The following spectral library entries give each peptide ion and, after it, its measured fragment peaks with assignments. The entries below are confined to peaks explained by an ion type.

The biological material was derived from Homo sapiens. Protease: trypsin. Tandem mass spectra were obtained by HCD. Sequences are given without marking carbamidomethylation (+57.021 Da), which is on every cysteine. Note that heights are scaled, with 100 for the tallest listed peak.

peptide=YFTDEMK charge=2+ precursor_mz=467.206
1. 120.081  30 = immonium F
2. 129.103  6 = y_1-H2O
3. 130.087  4 = y_1-NH3
4. 136.076  100 = immonium Y
5. 147.113  10 = y_1
6. 260.144  3 = y_2-H2O
7. 278.155  18 = y_2
8. 283.144  39 = a_2
9. 311.142  4 = b_2
10. 346.126  11 = internal TDE
11. 389.186  6 = y_3-H2O
12. 407.196  7 = y_3
13. 522.225  6 = y_4
14. 623.271  40 = y_5
15. 752.322  6 = y_6-H2O
16. 770.339  23 = y_6
P(correct): 0.99

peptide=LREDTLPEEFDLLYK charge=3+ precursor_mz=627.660
1. 102.056  5 = immonium E
2. 120.081  33 = immonium F
3. 127.087  18 = b_2-NH3++
4. 129.103  11 = y_1-H2O
5. 130.087  9 = y_1-NH3
6. 136.076  15 = immonium Y
7. 147.113  20 = y_1
8. 199.109  24 = internal PE-CO
9. 227.103  32 = internal PE
10. 253.166  5 = b_2-NH3
11. 310.176  22 = y_2
12. 356.147  18 = internal PEE
13. 392.144  4 = internal EFD
14. 423.261  12 = y_3
15. 514.262  21 = b_4
16. 536.342  16 = y_4
17. 568.288  11 = y_9-H2O++
18. 577.293  61 = y_9++
19. 587.316  5 = a_5
20. 597.302  18 = b_5-H2O
21. 615.311  85 = b_5
22. 618.239  12 = internal PEEFD
23. 651.372  11 = y_5
24. 700.399  48 = a_6
25. 710.387  13 = b_6-H2O
26. 728.395  100 = b_6
27. 731.326  8 = internal PEEFDL
28. 798.444  21 = y_6
29. 927.485  35 = y_7
30. 954.487  10 = b_8
31. 1056.528  26 = y_8
32. 1153.580  33 = y_9
P(correct): 0.99

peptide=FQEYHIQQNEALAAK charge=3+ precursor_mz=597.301
1. 101.071  4 = immonium Q
2. 102.056  2 = immonium E
3. 110.071  7 = immonium H
4. 120.081  100 = immonium F
5. 129.103  15 = y_1-H2O
6. 130.086  5 = y_1-NH3
7. 136.075  3 = immonium Y
8. 147.113  13 = y_1
9. 200.138  2 = y_2-H2O
10. 218.150  10 = y_2
11. 251.149  2 = internal HI
12. 259.107  6 = b_2-NH3
13. 276.134  9 = b_2
14. 289.187  9 = y_3
15. 301.129  5 = internal YH
16. 402.274  3 = y_4
17. 414.213  5 = y_8-NH3++
18. 430.172  10 = internal EYH
19. 473.308  6 = y_5
20. 602.344  3 = y_6
21. 611.826  7 = y_11++
22. 693.355  5 = y_12++
23. 716.388  6 = y_7
24. 748.874  5 = y_13-H2O++
25. 757.880  9 = y_13++
26. 812.900  6 = y_14-H2O++
27. 813.407  14 = y_14-NH3++
28. 818.383  2 = b_6
29. 827.423  3 = y_8-NH3
30. 844.443  6 = y_8
31. 955.487  4 = y_9-NH3
32. 972.509  11 = y_9
33. 1085.580  6 = y_10
P(correct): 0.99

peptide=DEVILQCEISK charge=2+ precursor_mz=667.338
1. 101.071  4 = immonium Q
2. 102.056  4 = immonium E
3. 129.103  34 = y_1-H2O
4. 130.087  7 = y_1-NH3
5. 147.113  19 = y_1
6. 185.165  14 = internal VI-CO
7. 199.181  17 = internal IL-CO
8. 201.124  5 = internal IS
9. 213.160  6 = internal VI
10. 215.139  5 = internal EI-CO
11. 217.082  28 = a_2
12. 227.177  8 = internal IL
13. 234.146  11 = y_2
14. 242.150  10 = internal LQ
15. 243.135  5 = internal EI
16. 245.077  100 = b_2
17. 316.151  6 = a_3
18. 342.203  6 = internal EVI
19. 344.146  59 = b_3
20. 347.229  5 = y_3
21. 418.140  3 = internal QCE
22. 457.230  15 = b_4
23. 476.271  5 = y_4
24. 531.221  7 = internal LQCE
25. 636.300  16 = y_5
26. 746.350  6 = y_6-H2O
27. 747.337  9 = y_6-NH3
28. 764.362  30 = y_6
29. 877.447  65 = y_7
30. 990.531  45 = y_8
31. 1089.595  10 = y_9
P(correct): 0.99